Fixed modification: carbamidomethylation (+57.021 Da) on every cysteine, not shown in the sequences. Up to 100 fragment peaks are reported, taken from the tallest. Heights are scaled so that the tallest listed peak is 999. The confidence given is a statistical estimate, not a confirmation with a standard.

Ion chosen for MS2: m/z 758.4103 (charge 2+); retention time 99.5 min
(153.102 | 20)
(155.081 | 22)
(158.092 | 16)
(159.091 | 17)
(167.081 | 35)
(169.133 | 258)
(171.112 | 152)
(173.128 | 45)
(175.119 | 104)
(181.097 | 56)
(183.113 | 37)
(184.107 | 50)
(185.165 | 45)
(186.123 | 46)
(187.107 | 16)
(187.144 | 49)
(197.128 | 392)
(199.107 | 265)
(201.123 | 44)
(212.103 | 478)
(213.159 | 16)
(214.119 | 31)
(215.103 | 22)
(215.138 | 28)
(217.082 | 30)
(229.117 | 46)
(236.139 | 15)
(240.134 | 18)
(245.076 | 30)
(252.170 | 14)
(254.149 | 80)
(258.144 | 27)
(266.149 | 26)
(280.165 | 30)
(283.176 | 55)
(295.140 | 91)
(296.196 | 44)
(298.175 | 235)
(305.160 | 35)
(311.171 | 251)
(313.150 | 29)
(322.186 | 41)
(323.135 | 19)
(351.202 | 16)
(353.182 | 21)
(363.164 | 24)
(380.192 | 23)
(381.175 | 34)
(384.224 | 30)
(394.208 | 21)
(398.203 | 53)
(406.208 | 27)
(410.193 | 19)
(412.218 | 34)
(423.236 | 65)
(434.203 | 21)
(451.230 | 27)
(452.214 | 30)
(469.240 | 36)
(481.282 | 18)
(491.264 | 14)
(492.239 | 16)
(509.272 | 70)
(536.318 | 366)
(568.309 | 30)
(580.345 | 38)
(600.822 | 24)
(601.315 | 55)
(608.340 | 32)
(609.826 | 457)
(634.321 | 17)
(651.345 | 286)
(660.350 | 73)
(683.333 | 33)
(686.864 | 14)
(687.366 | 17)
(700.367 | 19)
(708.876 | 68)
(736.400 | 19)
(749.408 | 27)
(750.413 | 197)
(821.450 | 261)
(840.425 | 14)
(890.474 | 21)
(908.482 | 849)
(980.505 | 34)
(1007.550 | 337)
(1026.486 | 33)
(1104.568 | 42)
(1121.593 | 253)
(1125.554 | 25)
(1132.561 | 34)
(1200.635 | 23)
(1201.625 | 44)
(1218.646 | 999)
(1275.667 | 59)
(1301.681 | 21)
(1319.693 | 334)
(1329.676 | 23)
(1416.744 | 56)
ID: VPTPNVSAVDLTFR (secure)
Modifications: none | Monoisotopic mass: 1514.8093 Da | Mass error: -2.1 ppm | Intensity explained: 88% | Backbone bonds with an ion: 13 of 13 | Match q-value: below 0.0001 | Species: Ruegeria pomeroyi | Observed mass: 1514.806 Da
Assignments:
mz,ion
158.09,y1-NH3
169.13,a2
171.11,int. AV
175.12,y1
181.10,int. PT-H2O
184.11,int. PN-CO
186.12,int. NV-CO
187.11,int. VS
187.14,int. LT-CO
197.13,b2
199.11,int. PT
201.12,int. DL-CO
212.10,int. PN
214.12,int. NV
215.10,int. VD
215.14,int. LT
229.12,int. DL
240.13,int. VSA-H2O
258.14,int. VSA
280.17,b3-H2O
295.14,int. TPN-H2O
298.18,b3
305.16,y2-NH3
311.17,int. PNV
313.15,int. TPN
322.19,y2
398.20,int. PNVS
406.21,y3-NH3
412.22,int. TPNV
423.24,y3
469.24,int. PNVSA
491.26,b5-H2O
492.24,b5-NH3
509.27,b5
536.32,y4
568.31,int. PNVSAV
580.35,a6
600.82,y11-H2O^2+
601.32,y11-NH3^2+
608.34,b6
609.83,y11^2+
634.32,y5-NH3
651.35,y5
660.35,y12^2+
700.37,y13-NH3^2+
708.88,y13^2+
749.41,parent-H2O^2+
750.41,y6
821.45,y7
890.47,y8-H2O
908.48,y8
980.51,b10
1007.55,y9
1104.57,y10-NH3
1121.59,y10
1200.64,y11-H2O
1201.63,y11-NH3
1218.65,y11
1301.68,y12-H2O
1319.69,y12
1416.74,y13

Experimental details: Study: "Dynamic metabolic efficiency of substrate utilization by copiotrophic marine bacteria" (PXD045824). Species listed for the study: Alteromonas macleodii and Ruegeria pomeroyi DSS-3. Sample conditions: strain: DSS-3; material: cells; medium: acetate. Digestion was done with trypsin. Instrument used: Orbitrap Fusion.